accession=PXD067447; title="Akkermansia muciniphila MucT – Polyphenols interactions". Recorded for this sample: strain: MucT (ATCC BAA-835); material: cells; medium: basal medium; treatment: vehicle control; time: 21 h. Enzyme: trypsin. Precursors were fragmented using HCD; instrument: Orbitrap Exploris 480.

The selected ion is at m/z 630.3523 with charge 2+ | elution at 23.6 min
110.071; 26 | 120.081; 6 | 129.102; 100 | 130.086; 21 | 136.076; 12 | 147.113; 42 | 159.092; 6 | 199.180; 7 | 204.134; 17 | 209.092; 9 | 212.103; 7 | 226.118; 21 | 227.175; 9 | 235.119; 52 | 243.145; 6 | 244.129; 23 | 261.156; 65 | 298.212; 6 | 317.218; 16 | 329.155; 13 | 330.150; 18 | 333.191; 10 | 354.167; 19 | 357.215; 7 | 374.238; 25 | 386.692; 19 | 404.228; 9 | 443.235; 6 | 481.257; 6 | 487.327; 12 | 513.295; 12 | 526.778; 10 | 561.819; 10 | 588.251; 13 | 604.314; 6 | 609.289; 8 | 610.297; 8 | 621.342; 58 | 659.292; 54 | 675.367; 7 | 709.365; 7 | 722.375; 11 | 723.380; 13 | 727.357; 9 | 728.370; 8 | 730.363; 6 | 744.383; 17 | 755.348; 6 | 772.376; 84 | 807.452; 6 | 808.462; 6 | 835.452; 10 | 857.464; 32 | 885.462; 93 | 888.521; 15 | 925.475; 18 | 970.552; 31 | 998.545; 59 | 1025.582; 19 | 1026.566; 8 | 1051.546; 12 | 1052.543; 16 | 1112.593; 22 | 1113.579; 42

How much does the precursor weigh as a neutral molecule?
That works out to 1258.690 Da: (m/z − 1.00728) × 2.

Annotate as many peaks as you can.
y1 +K 147.113, y2 +G 204.134, y3 +L 317.218, y8 888.521, y9 +H 1025.582, y9^2 513.295, y10^2 +P 561.819, b2 +HP 235.119, b10 1113.579, y1-H2O 129.102, y1-NH3 130.086, b3-H2O 354.167, b8-H2O 925.475, precursor-H2O^2 621.342, int. HMIV 481.257, imm. H 110.071

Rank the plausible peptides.
- HPHMIVLDLGK (0.90)
Another precursor seems to contribute: RGDMQALLLNK, 2+, precursor 629.85. Ions: y2 261.156, b3 329.155, y3 374.238, y4 487.327, b5 588.251, b6 659.292, b7 772.376, b8 885.462, b9 998.545, b10 1112.593